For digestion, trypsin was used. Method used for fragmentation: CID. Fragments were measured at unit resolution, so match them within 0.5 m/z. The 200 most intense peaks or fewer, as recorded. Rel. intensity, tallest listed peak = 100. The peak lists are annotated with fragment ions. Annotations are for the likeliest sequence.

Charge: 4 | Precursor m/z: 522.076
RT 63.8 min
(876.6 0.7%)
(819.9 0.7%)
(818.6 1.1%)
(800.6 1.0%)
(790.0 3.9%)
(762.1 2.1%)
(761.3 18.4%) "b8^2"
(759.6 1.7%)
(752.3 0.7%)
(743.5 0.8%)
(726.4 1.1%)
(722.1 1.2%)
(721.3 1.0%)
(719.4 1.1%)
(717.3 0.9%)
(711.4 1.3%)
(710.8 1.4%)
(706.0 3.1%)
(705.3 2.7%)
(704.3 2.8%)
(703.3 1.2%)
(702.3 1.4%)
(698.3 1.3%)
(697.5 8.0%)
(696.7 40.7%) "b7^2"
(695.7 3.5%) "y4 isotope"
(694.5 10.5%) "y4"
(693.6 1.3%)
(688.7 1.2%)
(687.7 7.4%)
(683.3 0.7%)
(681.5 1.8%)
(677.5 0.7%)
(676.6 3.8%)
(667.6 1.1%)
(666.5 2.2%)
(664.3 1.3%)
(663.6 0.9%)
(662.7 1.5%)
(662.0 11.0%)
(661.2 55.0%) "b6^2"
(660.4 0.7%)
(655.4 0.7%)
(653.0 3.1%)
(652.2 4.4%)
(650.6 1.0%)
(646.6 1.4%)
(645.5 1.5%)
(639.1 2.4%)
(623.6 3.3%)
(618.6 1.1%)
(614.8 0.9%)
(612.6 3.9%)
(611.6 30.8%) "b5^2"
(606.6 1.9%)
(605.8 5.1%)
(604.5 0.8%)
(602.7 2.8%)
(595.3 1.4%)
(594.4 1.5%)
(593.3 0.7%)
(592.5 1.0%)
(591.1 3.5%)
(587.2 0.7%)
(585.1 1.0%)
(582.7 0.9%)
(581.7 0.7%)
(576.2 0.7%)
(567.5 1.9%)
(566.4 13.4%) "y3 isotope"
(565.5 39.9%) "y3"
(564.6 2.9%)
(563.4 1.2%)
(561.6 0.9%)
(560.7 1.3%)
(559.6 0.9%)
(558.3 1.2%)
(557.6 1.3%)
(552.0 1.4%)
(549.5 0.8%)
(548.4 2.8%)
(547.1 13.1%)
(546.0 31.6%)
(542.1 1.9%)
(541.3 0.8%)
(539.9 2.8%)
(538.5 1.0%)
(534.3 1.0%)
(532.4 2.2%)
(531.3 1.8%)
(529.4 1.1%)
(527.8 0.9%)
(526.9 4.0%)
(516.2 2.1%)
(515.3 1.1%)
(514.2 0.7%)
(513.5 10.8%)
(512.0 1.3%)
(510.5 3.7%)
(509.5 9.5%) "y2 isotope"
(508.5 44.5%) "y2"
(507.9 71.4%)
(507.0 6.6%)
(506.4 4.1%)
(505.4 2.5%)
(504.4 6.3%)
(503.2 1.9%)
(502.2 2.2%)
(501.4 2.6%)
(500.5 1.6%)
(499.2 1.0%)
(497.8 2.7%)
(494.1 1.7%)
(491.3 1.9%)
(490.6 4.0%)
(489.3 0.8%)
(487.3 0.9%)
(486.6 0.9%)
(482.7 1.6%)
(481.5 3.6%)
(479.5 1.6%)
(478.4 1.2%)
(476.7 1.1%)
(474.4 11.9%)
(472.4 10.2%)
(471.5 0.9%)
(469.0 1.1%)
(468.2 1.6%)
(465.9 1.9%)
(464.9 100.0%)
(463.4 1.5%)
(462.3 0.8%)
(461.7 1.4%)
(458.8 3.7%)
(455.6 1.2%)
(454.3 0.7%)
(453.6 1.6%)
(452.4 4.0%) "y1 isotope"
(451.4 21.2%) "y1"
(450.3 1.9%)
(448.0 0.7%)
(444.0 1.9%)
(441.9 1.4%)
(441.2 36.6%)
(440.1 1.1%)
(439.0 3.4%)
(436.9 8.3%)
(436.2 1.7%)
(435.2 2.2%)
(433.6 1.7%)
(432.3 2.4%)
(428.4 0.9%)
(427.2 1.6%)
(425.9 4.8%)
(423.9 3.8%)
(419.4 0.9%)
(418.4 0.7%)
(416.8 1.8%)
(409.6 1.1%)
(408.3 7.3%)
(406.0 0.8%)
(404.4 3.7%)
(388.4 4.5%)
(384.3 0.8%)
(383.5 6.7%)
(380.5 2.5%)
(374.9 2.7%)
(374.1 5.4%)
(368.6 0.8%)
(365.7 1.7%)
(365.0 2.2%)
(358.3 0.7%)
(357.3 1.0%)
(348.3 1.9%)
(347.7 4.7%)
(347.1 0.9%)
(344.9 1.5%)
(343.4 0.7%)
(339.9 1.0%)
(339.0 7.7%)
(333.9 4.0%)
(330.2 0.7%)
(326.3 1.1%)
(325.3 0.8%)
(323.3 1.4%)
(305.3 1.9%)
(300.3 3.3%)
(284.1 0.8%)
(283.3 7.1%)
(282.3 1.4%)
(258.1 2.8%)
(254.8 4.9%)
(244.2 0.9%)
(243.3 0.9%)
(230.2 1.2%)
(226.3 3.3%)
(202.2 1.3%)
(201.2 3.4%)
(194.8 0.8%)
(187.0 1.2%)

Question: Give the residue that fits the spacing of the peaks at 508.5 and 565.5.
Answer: The separation is 57.0, consistent with glycine (G) at residue mass 57.0.

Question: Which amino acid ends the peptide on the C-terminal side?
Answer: K = lysine.

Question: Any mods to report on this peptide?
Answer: Yes - a TMTpro tag on the N-terminus, a TMTpro tag on K2 and a TMTpro tag on K11.

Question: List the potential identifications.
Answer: [TMTpro]-LK[TMTpro]ELEVAEGGK[TMTpro] (99%)

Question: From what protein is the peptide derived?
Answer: Hsp90 co-chaperone Cdc37 (CDC37, Q16543), residues 68 to 78.

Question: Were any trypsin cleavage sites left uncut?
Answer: Yes, 1: after K2.

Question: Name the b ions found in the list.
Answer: b5, b6, b7 and b8.

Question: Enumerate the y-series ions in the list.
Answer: y1, y2, y3 and y4.